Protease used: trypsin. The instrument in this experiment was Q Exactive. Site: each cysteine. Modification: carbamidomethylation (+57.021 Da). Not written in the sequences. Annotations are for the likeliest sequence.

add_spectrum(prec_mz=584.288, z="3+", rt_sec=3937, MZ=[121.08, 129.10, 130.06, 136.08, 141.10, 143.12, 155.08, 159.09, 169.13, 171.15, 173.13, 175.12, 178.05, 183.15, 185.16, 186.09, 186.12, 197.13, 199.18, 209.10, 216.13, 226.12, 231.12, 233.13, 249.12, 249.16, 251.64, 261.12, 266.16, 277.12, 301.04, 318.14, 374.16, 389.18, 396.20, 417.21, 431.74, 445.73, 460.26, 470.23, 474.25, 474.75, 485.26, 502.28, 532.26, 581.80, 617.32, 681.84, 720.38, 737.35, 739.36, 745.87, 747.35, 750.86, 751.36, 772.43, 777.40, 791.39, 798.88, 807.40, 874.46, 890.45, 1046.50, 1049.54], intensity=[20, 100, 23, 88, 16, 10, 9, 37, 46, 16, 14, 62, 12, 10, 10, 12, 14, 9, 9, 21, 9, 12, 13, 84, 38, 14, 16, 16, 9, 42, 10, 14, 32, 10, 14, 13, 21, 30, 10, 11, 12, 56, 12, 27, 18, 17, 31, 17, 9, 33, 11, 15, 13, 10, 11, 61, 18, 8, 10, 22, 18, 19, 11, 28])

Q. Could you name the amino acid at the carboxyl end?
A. Residue: arginine (R).

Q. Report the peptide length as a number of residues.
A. Length: 15 residues.

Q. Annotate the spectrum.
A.
175.12	y1 +R
502.28	y4 +NGR
251.64	y4²⁺
617.32	y5 +D
474.75	y8²⁺ +ALF
532.26	y9²⁺ +D
581.80	y10²⁺ +V
681.84	y12²⁺ +EA
745.87	y13²⁺ +Q
261.12	b2 +M[+15.9949]L
389.18	b3 +Q
747.35	y6-NH3
1046.50	y9-NH3
737.35	y13-NH3²⁺
197.13	b2-CH4SO
739.36	b7-CH4SO
233.13	a2

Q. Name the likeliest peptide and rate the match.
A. M[+15.9949]LQEAVDALFDNGRR - 99%

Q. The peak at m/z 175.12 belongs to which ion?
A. m/z 175.12: y1, the last residue (R), charge 1+.

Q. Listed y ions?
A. y1, y4, y5, y8, y9, y10, y12 and y13.

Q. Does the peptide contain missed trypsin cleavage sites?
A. 1 skipped, after R14.

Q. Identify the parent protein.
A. DNA-directed RNA polymerase subunit beta' (rpoC, A0A0K2G9J9), residues 299 to 313.